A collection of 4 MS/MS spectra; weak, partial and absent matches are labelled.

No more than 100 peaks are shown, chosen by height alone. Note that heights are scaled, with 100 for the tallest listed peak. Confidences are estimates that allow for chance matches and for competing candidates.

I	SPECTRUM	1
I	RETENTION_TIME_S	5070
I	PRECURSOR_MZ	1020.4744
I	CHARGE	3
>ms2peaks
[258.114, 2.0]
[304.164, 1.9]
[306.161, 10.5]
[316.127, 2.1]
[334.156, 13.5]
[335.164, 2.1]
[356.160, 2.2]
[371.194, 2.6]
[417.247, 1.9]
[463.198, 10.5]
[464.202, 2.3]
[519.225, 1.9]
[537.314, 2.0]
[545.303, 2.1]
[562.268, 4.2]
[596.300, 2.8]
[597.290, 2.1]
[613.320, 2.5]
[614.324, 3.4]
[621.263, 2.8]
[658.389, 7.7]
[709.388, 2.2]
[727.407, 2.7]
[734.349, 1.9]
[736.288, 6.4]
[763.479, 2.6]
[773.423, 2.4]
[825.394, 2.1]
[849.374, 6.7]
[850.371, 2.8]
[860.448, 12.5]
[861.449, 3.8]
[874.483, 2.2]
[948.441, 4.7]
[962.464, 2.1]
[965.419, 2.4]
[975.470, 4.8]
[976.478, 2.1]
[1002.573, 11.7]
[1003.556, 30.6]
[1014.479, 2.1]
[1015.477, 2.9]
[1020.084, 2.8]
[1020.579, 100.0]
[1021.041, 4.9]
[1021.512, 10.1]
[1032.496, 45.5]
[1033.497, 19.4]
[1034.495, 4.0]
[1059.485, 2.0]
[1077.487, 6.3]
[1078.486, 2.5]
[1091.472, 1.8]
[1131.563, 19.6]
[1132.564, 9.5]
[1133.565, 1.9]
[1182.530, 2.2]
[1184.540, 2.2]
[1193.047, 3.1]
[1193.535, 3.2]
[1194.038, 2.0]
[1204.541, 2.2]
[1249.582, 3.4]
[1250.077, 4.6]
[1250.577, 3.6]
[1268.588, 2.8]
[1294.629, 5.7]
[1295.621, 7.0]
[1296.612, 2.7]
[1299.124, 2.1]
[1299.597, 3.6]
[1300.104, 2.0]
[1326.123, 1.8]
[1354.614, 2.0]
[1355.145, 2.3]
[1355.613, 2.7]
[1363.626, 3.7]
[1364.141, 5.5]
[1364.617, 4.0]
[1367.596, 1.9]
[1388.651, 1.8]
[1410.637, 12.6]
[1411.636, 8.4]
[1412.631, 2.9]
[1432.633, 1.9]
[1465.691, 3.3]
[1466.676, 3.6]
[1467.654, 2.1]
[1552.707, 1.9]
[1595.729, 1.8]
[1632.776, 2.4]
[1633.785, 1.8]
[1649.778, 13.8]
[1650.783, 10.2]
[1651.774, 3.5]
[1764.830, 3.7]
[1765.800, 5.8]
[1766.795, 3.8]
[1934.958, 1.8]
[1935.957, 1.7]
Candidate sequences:
1. FWEVISD[Dehydrated]EHGIDPSGNYVGDSDLQLER (50%)
2. FWEVISDE[Dehydrated]HGIDPSGNYVGDSDLQLER (20%)
3. FWEVIS[Dehydrated]DEHGIDPSGNYVGDSDLQLER (20%)
4. something unlisted (10%)
Protein match: Tubulin beta-3 chain (TUBB3, Q13509)
Location: 20-46
Annotation, assuming the first:
1032.496 y9
1131.563 y10
1033.497 y9 13C
1649.778 y15
334.156 b2
1410.637 b12
860.448 y7
463.198 b3
306.161 a2
1650.783 y15 13C
1132.564 y10 13C
1411.636 b12 13C
658.389 y5
1295.621 b11
1765.800 b16
1294.629 y11
975.470 y8
1250.077 y23^2+ 13C
562.268 b4
1034.495 y9 13C2
861.449 y7 13C
1766.795 b16 13C
1363.626 y25^2+
1764.830 y16
1250.577 y23^2+ 13C2
1651.774 y15 13C2
1249.582 y23^2+
1465.691 y13
1193.047 y22^2+
1015.477 y9-NH3
1412.631 b12 13C2
371.194 internal-QLE
1632.776 y15-NH3
773.423 y6
1355.145 y25-NH3^2+
464.202 b3 13C
1182.530 b10
356.160 internal-PSGN
1184.540 y22-NH3^2+
976.478 y8 13C
316.127 internal-WE
545.303 y4
1299.124 y24^2+
825.394 y15^2+
1014.479 b18^2+
1354.614 y25-H2O^2+
417.247 y3
1133.565 y10 13C2
519.225 internal-PSGNY
1552.707 y14
304.164 y2
1091.472 b20-H2O^2+
1633.785 y15-NH3 13C

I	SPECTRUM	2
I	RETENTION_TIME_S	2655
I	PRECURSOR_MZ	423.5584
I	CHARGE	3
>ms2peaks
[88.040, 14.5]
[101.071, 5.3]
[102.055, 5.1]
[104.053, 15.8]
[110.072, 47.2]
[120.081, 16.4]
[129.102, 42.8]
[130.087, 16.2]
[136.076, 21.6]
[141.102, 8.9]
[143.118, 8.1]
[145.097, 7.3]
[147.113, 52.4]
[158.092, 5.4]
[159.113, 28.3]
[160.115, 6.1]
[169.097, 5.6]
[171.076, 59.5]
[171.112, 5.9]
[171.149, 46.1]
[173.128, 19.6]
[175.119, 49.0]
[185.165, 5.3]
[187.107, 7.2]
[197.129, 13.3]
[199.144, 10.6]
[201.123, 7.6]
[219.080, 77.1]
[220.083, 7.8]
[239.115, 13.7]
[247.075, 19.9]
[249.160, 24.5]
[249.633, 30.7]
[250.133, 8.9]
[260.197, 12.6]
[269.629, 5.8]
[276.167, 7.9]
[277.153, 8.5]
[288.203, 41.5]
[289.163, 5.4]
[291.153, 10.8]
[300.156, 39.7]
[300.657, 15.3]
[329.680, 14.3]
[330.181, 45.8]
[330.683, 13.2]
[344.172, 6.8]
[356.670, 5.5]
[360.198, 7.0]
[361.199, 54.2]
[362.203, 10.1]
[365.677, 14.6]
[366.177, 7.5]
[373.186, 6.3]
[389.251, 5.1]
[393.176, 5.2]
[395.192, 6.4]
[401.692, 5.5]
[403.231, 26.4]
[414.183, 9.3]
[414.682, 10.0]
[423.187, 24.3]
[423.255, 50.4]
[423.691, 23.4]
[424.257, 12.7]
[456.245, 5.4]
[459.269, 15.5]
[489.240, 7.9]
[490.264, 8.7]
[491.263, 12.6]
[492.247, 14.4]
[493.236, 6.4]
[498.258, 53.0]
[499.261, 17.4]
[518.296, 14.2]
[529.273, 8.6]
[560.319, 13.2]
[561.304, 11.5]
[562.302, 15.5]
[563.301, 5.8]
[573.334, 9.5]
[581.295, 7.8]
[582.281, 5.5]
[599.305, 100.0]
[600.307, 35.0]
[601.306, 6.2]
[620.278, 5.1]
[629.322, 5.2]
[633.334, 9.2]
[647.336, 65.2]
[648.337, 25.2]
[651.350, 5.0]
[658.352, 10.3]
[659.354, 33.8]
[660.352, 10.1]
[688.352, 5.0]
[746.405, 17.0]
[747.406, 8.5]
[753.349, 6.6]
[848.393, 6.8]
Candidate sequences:
1. KHTVDDGLDIR (90%)
PTMs: none
Calculated monoisotopic mass: 1267.6521 Da
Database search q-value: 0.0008
Protein match: Cullin-associated NEDD8-dissociated protein 1 (CAND1, Q86VP6)
Location: 1072-1082
Cleavage: one end was not made by the enzyme
Annotation:
175.119 y1
110.072 Imm-H
288.203 y2
403.231 y3
88.040 Imm-D
291.153 b5^2+
573.334 y5
581.295 b5
753.349 b7
158.092 y1-NH3
688.352 y6

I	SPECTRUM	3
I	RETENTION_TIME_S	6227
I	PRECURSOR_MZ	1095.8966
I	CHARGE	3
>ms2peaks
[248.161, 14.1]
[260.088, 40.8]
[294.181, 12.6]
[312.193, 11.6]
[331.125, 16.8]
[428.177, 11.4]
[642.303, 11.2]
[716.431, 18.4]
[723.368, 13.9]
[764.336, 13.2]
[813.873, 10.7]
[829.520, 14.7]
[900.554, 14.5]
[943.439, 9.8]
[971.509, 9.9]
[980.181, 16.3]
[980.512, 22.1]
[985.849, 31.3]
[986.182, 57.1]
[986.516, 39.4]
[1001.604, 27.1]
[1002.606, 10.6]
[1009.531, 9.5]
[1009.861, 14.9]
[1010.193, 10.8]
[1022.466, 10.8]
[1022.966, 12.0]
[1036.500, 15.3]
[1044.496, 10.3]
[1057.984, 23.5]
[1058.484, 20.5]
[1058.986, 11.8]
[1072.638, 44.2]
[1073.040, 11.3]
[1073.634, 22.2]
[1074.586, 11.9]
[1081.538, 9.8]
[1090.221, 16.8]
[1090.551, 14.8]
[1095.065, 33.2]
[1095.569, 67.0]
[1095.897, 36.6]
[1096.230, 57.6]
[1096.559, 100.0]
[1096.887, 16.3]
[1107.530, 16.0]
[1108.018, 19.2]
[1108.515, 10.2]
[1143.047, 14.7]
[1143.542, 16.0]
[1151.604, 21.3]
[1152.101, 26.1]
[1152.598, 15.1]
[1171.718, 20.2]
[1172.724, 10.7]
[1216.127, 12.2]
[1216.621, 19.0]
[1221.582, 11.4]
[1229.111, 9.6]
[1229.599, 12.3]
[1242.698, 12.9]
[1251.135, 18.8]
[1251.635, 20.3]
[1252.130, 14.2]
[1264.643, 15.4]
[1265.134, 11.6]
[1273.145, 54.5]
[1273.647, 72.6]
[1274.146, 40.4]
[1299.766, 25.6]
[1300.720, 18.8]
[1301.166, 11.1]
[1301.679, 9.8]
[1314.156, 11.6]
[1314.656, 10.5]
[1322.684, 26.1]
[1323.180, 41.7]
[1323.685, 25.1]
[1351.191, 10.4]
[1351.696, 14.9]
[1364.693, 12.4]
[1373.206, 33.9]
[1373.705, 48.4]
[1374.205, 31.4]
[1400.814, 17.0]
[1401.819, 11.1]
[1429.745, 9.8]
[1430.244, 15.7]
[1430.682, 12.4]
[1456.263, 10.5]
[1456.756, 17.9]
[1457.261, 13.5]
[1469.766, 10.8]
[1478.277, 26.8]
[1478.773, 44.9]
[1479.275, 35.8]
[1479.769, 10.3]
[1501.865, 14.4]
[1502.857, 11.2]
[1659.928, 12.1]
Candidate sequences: no reliable match

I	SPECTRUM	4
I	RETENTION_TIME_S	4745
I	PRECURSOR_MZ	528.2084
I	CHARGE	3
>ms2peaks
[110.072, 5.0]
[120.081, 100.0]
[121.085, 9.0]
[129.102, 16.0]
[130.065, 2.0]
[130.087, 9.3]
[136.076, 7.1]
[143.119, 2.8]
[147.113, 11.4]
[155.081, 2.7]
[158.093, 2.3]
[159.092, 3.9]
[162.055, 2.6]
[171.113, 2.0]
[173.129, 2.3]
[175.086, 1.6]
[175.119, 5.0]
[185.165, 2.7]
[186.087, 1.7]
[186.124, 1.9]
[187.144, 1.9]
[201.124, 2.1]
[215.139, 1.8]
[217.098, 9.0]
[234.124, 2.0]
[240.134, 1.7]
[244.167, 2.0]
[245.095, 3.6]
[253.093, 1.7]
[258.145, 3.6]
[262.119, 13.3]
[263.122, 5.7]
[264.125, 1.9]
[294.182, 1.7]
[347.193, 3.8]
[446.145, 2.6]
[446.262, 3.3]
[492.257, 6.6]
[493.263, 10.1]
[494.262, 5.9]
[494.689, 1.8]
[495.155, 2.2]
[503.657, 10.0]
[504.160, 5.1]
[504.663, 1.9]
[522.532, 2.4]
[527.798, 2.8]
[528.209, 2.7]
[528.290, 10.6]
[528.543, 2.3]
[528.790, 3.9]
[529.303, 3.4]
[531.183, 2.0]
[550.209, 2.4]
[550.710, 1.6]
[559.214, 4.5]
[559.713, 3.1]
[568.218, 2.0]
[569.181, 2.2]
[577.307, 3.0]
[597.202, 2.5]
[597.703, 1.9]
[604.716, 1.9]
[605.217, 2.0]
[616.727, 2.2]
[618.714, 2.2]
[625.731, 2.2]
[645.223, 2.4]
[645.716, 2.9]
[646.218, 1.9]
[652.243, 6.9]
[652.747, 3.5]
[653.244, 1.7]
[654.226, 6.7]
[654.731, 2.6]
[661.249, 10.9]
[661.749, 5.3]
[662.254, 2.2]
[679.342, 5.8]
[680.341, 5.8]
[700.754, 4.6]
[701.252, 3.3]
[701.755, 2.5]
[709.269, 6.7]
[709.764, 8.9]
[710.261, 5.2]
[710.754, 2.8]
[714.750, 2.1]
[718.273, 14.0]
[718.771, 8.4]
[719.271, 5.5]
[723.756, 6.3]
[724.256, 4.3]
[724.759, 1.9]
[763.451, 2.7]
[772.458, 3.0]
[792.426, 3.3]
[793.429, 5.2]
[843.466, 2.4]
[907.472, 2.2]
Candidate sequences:
1. FNADEFEDMVAEK and a calcium ion in place of two protons (+37.947 Da), position not fixed by the fragments (90%)
Protein match: Large ribosomal subunit protein uL16 (RPL10, P27635)
Location: 176-188
Annotation:
120.081 Imm-F
129.102 y1-H2O
718.273 y12^2+
262.119 b2
147.113 y1
661.249 y11^2+
130.087 y1-NH3
121.085 Imm-F 13C
709.764 y12-NH3^2+
718.771 y12^2+ 13C
652.243 y11-H2O^2+
709.269 y12-H2O^2+
263.122 b2 13C
719.271 y12^2+ 13C2
661.749 y11^2+ 13C
710.261 y12-NH3^2+ 13C
559.214 y9-H2O^2+
347.193 y3
245.095 b2-NH3
258.145 y2-H2O
652.747 y11-H2O^2+ 13C
446.262 y4
559.713 y9-H2O^2+ 13C
577.307 y5
143.119 internal-VA-CO
528.209 p^3+
522.532 p-NH3^3+
528.543 p^3+ 13C
158.093 internal-NA-CO
662.254 y11^2+ 13C2
616.727 y10-H2O^2+
625.731 y10^2+
568.218 y9^2+
171.113 internal-VA
234.124 a2
264.125 b2 13C2
653.244 y11-H2O^2+ 13C2
186.087 internal-NA

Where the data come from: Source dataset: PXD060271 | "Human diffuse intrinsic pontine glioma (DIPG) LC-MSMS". The sample comes from Homo sapiens. Conditions of this sample: material: cells; extract: anti-Flag immunoprecipitation. Digest: trypsin. Fragmentation: HCD; instrument: Q Exactive HF.